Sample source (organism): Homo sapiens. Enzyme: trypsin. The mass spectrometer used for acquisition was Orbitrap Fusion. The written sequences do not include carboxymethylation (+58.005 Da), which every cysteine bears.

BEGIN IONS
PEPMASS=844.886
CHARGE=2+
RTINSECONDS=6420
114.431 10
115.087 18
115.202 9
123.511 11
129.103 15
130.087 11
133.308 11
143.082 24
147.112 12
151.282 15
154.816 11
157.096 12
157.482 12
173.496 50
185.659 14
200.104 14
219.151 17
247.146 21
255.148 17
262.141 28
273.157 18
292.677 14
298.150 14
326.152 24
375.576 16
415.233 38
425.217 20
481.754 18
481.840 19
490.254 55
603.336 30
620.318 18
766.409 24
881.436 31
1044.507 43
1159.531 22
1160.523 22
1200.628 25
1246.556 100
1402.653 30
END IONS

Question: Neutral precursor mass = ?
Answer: 1687.757 Da; that is (m/z − 1.00728) times 2.

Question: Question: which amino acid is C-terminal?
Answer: It is lysine (K).

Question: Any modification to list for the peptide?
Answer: No.

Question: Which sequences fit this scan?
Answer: AAGSGVSDYDYLDLDK (almost certain, 99%)

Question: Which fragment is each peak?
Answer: a2 at 115.087, y1-H2O at 129.103, y1-NH3 at 130.087, b2 at 143.082, y1 at 147.112, internal GV at 157.096, b3 at 200.104, y2 at 262.141, b5-H2O at 326.152, b6-H2O at 425.217, y4 at 490.254, y5 at 603.336, y6 at 766.409, y7 at 881.436, y8 at 1044.507, y9 at 1159.531, y10 at 1246.556, y12 at 1402.653

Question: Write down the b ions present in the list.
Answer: b2 and b3.